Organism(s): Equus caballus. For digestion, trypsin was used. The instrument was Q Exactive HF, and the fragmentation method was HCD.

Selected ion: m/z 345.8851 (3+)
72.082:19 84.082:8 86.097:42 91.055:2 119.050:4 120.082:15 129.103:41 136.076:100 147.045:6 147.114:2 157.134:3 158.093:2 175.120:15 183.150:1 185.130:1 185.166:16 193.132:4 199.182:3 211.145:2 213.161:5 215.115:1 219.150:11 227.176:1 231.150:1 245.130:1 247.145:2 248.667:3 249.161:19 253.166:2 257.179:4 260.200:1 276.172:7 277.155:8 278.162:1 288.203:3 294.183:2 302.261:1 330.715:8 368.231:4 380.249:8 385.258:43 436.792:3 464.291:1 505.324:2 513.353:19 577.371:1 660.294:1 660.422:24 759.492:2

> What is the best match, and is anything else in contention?
YLVFKPLR
Confidence: 0.99

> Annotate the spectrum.
72.082 is immonium V | 84.082 is immonium K-17 | 86.097 is immonium L/I | 120.082 is immonium F | 136.076 is immonium Y | 158.093 is y(1)-17 | 175.120 is y(1) | 183.150 is int(PL-28) | 185.166 is int(LV-28) | 193.132 is y(3)^2+ | 211.145 is int(PL) | 213.161 is int(LV) | 219.150 is int(VF-28) | 247.145 is int(VF) | 248.667 is y(4)-17^2+ | 249.161 is a(2) | 257.179 is y(4)^2+ | 276.172 is int(FK) | 277.155 is b(2) | 288.203 is y(2) | 330.715 is y(5)^2+ | 368.231 is y(3)-17 | 380.249 is y(6)^2+ | 385.258 is y(3) | 436.792 is y(7)^2+ | 513.353 is y(4) | 660.422 is y(5) | 759.492 is y(6)

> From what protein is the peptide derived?
Ig-like domain-containing protein (A0A9L0SDG9), residues 308 to 315; it is shared, with other genes numbering 8.